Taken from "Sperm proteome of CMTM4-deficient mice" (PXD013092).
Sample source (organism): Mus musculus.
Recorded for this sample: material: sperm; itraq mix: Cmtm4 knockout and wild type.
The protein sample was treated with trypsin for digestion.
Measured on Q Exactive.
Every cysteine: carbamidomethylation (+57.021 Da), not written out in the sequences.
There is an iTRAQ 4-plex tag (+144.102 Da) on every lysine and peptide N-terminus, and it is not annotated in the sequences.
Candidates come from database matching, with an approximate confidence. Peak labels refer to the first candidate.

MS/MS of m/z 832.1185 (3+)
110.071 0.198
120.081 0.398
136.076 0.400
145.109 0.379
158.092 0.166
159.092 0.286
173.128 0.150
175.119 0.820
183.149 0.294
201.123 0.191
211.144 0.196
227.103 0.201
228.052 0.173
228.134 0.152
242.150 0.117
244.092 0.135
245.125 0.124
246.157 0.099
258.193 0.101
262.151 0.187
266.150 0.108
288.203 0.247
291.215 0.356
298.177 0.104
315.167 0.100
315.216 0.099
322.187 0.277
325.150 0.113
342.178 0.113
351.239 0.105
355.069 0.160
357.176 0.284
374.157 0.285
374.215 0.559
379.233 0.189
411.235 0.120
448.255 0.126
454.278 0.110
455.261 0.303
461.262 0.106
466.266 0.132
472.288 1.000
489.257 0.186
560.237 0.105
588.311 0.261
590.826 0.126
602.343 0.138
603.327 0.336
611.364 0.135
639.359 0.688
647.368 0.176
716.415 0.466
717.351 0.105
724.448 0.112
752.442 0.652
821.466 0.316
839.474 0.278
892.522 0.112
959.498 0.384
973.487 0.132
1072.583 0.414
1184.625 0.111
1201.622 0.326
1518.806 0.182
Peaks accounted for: 145.109 (intact tag), 158.092 (y1-NH3), 173.128 (int(IS-CO)), 175.119 (y1), 183.149 (int(PI-CO)), 201.123 (int(IS)), 211.144 (int(PI)), 228.134 (y4-NH3++), 242.150 (int(LQ)), 244.092 (int(QD)), 245.125 (y2-NH3), 246.157 (b1), 262.151 (y2), 266.150 (int(PPA)), 298.177 (int(PIS)), 315.167 (int(SLN)), 342.178 (int(LNN)), 357.176 (int(NLE)), 374.215 (b2), 379.233 (int(PPAI)), 454.278 (y4-H2O), 455.261 (y4-NH3), 466.266 (int(PPAIS)), 472.288 (y4), 603.327 (y5), 611.364 (a5), 639.359 (b5), 716.415 (y6), 724.448 (a6), 752.442 (b6), 821.466 (b7-H2O), 839.474 (b7), 959.498 (y8), 1072.583 (y9), 1201.622 (y10)
Best hit: TQPPAISLNNLELQDLMPISR (very high)
Molecular formula: C106[13C]3H184N29[15N]O34S | Calculated monoisotopic mass: 2493.3383 Da | Backbone bonds with an ion: 13 of 20 | Organism: Mus musculus | Order taken from the database: P3-A5, L8-L11, Q14-D15, P18-I19